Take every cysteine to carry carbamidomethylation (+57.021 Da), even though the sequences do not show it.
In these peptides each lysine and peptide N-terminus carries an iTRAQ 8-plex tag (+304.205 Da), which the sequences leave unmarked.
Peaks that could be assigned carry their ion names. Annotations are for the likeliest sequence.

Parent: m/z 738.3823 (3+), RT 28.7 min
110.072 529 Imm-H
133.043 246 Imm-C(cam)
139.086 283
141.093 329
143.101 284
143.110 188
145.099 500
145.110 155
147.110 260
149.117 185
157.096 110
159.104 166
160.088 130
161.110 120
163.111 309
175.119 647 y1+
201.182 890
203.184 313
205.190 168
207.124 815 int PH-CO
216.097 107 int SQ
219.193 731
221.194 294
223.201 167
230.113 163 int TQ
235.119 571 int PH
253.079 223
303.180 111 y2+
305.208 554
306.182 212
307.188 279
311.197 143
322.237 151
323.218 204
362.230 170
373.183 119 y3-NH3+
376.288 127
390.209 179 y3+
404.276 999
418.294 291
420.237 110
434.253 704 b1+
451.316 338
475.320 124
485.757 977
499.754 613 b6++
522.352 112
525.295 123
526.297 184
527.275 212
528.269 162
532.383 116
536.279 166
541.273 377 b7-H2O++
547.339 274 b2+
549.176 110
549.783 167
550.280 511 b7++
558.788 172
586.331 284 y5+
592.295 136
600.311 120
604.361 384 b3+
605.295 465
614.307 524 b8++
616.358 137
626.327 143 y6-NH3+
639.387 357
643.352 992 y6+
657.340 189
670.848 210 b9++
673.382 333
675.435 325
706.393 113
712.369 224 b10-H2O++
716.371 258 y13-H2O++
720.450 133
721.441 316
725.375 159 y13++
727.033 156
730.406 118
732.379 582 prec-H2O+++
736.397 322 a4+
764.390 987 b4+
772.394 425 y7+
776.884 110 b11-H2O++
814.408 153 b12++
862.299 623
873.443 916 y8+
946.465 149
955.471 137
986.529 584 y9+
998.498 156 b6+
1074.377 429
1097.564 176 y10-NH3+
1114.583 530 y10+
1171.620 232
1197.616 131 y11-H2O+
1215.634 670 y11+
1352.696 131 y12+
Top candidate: ELGCPHTQLTEGPVSQR
Probability correct: 0.99
Close rivals: none
Molecular formula: C86[13C]7H153N28[15N]O31S | Calculated monoisotopic mass: 2212.1213 Da | Precursor mass error: +1.7 ppm | Matched intensity: 48% | Bonds covered: 15 of 16 | Source protein: Protein FAM98A (C7M84_002985, A0A423TPC9) | Residues: 83-99 | Species: Penaeus vannamei | Measured neutral mass: 2212.125 Da | Order not shown by the fragments: P13-V14

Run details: Derived from Penaeus vannamei. The sample: material: hepatopancreas; treatment: white spot syndrome virus infection; time: 12 h post infection. Proteins were subjected to digestion with trypsin. MS used: Q Exactive HF.